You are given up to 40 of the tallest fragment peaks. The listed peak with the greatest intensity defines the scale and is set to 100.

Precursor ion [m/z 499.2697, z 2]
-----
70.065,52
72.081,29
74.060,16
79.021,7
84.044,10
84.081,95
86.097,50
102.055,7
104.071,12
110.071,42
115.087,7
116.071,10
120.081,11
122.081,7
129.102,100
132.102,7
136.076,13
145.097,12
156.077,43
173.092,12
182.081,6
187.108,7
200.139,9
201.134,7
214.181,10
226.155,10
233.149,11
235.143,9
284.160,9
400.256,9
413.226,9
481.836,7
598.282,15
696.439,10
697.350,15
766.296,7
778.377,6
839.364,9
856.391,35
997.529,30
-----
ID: TAKVAEIEH
Match confidence: confident
Cleavages seen: 4 of 8; Protein match: T-complex protein 1 subunit beta (CCT2, P78371); Protein positions: 261-269; Species: Homo sapiens; Observed mass: 996.525 Da
Fragment annotation: Imm-V 72.081; a1+ 74.060; Imm-E-H2O 84.044; Imm-K-NH3 84.081; Imm-L/I 86.097; Imm-E 102.055; Imm-H 110.071; a2+ 145.097; y1+ 156.077; b2+ 173.092; b3-NH3+ 284.160; b4+ 400.256; y7++ 413.226; y5+ 598.282; y6+ 697.350; parent+ 997.529

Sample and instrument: The study covers Homo sapiens and Human immunodeficiency virus 1. Digestion: none; peptides measured without protease treatment. Tandem mass spectra were obtained on Q Exactive HF.